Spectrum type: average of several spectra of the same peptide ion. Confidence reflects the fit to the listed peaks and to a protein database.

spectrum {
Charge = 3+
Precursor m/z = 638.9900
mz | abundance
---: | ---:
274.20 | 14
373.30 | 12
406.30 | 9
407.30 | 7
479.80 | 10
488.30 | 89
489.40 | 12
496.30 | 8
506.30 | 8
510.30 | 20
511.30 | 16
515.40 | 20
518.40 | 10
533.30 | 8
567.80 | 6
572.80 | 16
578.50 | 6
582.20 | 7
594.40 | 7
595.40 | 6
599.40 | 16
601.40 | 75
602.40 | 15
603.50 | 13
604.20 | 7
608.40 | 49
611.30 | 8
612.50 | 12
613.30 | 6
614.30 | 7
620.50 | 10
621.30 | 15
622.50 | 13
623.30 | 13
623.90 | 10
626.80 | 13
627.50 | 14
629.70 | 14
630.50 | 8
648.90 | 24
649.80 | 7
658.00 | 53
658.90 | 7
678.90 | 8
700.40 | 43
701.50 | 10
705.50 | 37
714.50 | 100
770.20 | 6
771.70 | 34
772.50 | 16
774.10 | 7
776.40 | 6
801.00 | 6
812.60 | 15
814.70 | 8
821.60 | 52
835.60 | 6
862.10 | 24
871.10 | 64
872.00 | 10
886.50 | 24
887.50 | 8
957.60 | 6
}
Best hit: GHYTEGAELADAVLDVVR
Conf.: 0.99
Chemical formula: C83H131N23O29 | Intensity explained: 69% | Protein: Tubulin beta chain (nda3, P05219) | Residues whose order the peaks leave open: G1-L9
Annotation:
b14(2+): 714.50
y4: 488.30
y5: 601.40
b17(2+): 871.10
b13(2+): 658.00
b16(2+): 821.60
b12(2+): 608.40
y6: 700.40
b14-18(2+): 705.50
b15(2+) or y7: 771.70
b17-18(2+): 862.10
b13-18(2+): 648.90
y8: 886.50
b10(2+): 515.40
b11(2+): 572.80
b12-18(2+): 599.40
b16-18(2+): 812.60
y5+i: 602.40
y2: 274.20
y4+i: 489.40
y3: 373.30
y6+i: 701.50
b10-18(2+): 506.30
y8+i: 887.50
y9: 957.60

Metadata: Sample origin: Schizosaccharomyces pombe. Frag. method: CID. Fragment masses are of low resolution, good to about 0.5 m/z.